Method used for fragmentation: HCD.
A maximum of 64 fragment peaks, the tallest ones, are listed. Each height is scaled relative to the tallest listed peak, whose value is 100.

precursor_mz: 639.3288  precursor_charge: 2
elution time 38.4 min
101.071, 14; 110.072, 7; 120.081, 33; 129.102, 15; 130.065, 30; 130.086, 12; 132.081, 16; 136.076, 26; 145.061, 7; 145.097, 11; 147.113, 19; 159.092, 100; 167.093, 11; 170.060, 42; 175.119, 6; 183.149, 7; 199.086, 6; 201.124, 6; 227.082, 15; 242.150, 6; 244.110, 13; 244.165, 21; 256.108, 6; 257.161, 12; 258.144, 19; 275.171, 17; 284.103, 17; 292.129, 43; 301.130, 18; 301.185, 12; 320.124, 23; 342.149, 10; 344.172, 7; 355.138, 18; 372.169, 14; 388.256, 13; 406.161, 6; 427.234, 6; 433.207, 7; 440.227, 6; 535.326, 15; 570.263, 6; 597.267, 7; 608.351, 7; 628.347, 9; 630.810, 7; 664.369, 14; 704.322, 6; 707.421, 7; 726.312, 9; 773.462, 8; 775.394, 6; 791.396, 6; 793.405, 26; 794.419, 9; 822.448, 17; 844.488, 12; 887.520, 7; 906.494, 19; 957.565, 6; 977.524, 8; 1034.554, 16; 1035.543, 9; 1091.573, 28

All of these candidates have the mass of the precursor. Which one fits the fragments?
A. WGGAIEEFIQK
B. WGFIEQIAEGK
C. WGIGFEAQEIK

WGGAIEEFIQK, option A.

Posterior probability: 99%
Assigned peaks: 101.071 [Imm-Q] | 120.081 [Imm-F] | 129.102 [y1-H2O] | 130.086 [y1-NH3] | 147.113 [y1] | 159.092 [Imm-W] | 242.150 [int(IQ)] | 244.110 [b2] | 257.161 [y2-H2O] | 258.144 [y2-NH3] | 275.171 [y2] | 301.130 [b3] | 344.172 [a4] | 372.169 [b4] | 388.256 [y3] | 406.161 [int(EEF)] | 535.326 [y4] | 630.810 [parent-NH3^2] | 664.369 [y5] | 775.394 [y6-H2O] | 793.405 [y6] | 906.494 [y7] | 977.524 [y8] | 1034.554 [y9] | 1091.573 [y10]